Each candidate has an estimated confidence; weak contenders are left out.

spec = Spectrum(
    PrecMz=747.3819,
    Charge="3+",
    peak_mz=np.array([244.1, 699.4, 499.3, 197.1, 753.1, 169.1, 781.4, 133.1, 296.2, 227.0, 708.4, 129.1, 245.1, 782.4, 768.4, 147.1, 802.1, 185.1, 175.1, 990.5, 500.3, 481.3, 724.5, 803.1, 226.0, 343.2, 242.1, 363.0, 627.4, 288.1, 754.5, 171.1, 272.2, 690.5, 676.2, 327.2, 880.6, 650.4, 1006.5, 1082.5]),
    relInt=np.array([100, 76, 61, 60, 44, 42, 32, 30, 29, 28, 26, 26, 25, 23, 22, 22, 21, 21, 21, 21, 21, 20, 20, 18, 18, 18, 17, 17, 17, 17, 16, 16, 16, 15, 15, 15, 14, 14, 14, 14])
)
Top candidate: no confident match
Precursor neutral mass: 2239.124 Da

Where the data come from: Source organism: Mus musculus. MS instrument: Orbitrap Fusion Lumos. Fragment m/z values are accurate only to about 0.5.